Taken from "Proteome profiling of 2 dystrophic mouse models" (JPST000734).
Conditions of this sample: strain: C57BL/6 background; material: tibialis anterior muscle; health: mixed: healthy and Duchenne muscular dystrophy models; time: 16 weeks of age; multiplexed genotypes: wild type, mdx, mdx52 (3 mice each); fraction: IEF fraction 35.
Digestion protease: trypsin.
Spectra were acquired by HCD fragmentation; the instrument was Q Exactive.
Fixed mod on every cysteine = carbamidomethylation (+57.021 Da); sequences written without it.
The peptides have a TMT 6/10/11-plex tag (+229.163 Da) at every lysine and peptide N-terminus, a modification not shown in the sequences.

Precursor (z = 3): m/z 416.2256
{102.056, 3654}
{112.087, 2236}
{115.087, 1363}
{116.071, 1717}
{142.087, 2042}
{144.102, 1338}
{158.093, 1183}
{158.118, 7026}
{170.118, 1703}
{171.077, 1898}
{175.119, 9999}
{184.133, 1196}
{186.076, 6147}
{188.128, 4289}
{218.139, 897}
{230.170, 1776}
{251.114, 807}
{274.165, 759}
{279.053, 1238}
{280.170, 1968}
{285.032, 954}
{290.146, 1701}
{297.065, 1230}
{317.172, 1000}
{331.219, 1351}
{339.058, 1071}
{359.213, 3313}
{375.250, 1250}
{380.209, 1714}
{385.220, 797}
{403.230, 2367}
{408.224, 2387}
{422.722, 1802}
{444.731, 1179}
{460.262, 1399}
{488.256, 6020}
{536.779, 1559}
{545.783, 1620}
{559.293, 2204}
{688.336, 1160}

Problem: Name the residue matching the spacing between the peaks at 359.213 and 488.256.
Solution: A residue mass of 129.043, that of glutamate (E), matches the observed gap of 129.043.

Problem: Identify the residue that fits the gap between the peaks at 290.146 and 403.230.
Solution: Gap: 113.084 | Match: leucine or isoleucine (L/I) | Residue mass: 113.084

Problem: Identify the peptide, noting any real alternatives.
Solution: EEAERLDR
ID confidence: 99%

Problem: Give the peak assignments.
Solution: 175.12 y1; 290.15 y2; 403.23 y3; 280.17 y4++; 380.21 y6++; 444.73 y7++; 359.21 b1; 488.26 b2; 559.29 b3; 688.34 b4; 422.72 b5++; 536.78 b7++; 158.09 y1-NH3; 385.22 y3-H2O; 331.22 a1; 460.26 a2; 102.06 imm. E; 112.09 imm. R-NH3; 230.17 intact tag

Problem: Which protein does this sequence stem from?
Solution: Radixin (Rdx, P26043), residues 384 to 391.

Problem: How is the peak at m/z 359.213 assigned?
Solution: The peak at m/z 359.213 belongs to b1, i.e. the first residue (E), charge 1+.

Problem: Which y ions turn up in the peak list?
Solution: y1, y2, y3, y4, y6 and y7.

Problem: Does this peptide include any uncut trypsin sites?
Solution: The chain stayed uncut after R5, which makes 1.